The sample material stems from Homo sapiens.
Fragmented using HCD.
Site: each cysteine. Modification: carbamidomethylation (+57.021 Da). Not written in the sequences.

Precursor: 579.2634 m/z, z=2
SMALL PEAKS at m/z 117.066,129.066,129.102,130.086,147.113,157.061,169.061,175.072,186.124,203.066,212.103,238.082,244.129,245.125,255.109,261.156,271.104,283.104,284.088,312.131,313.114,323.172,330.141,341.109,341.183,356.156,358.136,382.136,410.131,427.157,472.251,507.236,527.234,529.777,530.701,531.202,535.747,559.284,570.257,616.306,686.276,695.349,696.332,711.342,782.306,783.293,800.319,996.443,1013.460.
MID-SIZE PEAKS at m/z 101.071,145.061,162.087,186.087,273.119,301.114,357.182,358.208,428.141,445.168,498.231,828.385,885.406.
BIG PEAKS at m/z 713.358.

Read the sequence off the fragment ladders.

Precursor: m/z 579.2634; charge: 2+; neutral mass: 1156.512 Da.

y series from the C-terminal end, starting value H2O + H+ (19.018):
y1 147.113: +128.095 = K
y2 261.156: +114.043 = N
y3 358.208: +97.052 = P
y4 472.251: +114.043 = N
y5 559.284: +87.033 = S
y6 616.306: +57.022 = G
y7 713.358: +97.052 = P
y8 828.385: +115.027 = D
y9 885.406: +57.021 = G
y10 1013.460: +128.054 = Q
Whole peptide (MH+) minus the last y ion: 144.06 = tentatively G + S, order unknown

b ions, from the N-terminus, starting at a proton (1.007):
b2 145.061: +144.054 = tentatively G + S, order unknown
b3 273.119: +128.058 = Q
b4 330.141: +57.022 = G
b5 445.168: +115.027 = D
b 686.276: +241.108 = an unresolved gap
b 800.319: +114.043 = N
Spacing between the final b ion and MH+ minus water: 339.19 = an unresolved gap

These steps get as far as [144.054]QGDPGSNPNK, leaving the gaps open.

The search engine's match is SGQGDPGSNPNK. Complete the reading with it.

The gap of 144.054 is SG, calculated 144.053.
The whole peptide comes to 1156.511 Da, against 1156.512 measured.

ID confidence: 0.99
Interpreted peaks:
101.071,Imm-Q
117.066,a2
129.102,y1-H2O
130.086,y1-NH3
145.061,b2
147.113,y1
186.087,internal GQ
212.103,internal NP
244.129,y2-NH3
245.125,a3
255.109,b3-H2O
261.156,y2
273.119,b3
301.114,internal QGD
312.131,b4-H2O
313.114,b4-NH3
330.141,b4
341.183,y3-NH3
356.156,internal PGSN
357.182,y7++
358.136,internal GQGD
358.208,y3
427.157,b5-H2O
428.141,b5-NH3
445.168,b5
472.251,y4
498.231,y10-H2O++
507.236,y10++
527.234,y11-NH3++
535.747,y11++
559.284,y5
570.257,p-H2O++
616.306,y6
686.276,b8
695.349,y7-H2O
696.332,y7-NH3
713.358,y7
782.306,b9-H2O
783.293,b9-NH3
800.319,b9
828.385,y8
885.406,y9
996.443,y10-NH3
1013.460,y10